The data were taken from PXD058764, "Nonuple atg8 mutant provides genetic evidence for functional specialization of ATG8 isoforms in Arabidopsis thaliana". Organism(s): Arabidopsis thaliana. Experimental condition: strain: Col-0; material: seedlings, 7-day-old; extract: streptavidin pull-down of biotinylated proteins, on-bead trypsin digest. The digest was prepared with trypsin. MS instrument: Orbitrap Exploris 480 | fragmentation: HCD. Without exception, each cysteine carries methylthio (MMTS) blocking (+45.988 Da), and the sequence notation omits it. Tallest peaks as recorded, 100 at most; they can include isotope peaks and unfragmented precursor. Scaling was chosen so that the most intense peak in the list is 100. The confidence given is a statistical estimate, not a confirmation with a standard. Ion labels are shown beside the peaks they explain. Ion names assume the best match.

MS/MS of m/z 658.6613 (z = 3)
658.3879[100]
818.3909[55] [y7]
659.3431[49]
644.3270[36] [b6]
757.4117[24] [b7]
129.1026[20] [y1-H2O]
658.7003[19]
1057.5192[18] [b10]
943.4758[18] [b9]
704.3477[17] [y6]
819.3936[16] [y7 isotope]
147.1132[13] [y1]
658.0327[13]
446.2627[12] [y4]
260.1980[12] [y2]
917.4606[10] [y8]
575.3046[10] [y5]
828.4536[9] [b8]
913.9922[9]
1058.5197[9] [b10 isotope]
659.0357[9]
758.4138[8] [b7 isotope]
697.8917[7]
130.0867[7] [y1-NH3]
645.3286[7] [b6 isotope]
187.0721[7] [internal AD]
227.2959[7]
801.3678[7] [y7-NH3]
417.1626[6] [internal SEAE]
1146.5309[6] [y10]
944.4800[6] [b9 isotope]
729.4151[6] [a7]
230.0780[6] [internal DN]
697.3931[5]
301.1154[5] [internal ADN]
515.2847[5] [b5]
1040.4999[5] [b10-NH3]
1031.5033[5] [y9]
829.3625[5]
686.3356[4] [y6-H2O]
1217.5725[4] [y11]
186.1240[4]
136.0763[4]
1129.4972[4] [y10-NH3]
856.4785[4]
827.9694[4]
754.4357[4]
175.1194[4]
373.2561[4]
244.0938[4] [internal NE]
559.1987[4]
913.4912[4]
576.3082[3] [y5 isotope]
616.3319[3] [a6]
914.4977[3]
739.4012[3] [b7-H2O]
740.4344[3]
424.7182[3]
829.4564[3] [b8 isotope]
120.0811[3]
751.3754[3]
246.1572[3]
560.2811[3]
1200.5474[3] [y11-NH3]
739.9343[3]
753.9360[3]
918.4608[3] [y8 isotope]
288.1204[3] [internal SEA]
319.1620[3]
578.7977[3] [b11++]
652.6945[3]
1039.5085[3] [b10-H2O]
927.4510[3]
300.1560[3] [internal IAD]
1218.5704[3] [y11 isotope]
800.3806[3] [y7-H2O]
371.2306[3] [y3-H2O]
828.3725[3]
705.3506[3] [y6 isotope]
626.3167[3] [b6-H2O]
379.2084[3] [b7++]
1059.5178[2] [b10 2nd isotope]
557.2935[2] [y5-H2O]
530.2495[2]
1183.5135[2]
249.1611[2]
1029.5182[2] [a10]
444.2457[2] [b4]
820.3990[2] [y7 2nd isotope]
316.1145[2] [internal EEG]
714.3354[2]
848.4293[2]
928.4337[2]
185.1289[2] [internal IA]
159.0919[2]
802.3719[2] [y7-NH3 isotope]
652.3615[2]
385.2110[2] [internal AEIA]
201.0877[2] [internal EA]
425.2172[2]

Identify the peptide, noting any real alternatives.
KVSEAEIADNVNEEGELK (confident)

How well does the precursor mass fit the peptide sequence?
We calculate m/z 658.6603, so the error is +1.6 ppm.

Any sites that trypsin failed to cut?
1, located after K1.